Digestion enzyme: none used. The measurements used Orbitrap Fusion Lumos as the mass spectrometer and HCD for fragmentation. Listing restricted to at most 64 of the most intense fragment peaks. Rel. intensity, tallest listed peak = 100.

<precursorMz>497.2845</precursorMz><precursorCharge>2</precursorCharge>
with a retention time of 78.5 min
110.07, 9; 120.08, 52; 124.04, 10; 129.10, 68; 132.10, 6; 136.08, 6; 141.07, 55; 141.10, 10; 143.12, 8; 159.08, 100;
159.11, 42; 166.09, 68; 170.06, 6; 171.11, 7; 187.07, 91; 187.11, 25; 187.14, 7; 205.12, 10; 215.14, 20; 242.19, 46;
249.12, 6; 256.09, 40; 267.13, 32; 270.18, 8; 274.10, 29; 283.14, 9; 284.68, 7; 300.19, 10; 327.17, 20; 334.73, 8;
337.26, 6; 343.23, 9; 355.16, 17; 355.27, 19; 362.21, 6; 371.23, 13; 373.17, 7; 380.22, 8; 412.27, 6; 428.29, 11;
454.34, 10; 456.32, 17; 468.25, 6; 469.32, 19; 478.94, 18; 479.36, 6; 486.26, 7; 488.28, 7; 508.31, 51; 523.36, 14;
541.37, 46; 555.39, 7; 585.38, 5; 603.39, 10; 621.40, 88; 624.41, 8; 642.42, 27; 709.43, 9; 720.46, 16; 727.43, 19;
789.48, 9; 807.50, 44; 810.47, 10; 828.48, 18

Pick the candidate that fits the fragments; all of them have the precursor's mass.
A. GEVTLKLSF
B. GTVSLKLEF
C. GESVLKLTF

The answer is C. How many b and y ions match? 5 for A, 3 for B and 13 for C.

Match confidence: 99%
Peak assignments: 159.08 is a2; 187.07 is b2; 621.40 is y5; 166.09 is y1; 120.08 is imm(F); 508.31 is y4; 242.19 is int. LK; 807.50 is y7; 159.11 is int. SV-CO; 256.09 is b3-H2O; 267.13 is y2; 274.10 is b3; 187.11 is int. SV; 215.14 is int. LT; 355.27 is int. LKL; 727.43 is b7; 828.48 is b8; 355.16 is b4-H2O; 456.32 is int. LKLT; 720.46 is y6; 428.29 is int. SVLK; 810.47 is b8-H2O; 603.39 is y5-H2O; 454.34 is int. VLKL; 300.19 is int. SVL; 789.48 is y7-H2O; 709.43 is b7-H2O; 343.23 is int. KLT; 380.22 is y3; 488.28 is p-H2O++; 187.14 is int. LT-CO; 486.26 is b5; 373.17 is b4; 468.25 is b5-H2O; 362.21 is y3-H2O; 249.12 is y2-H2O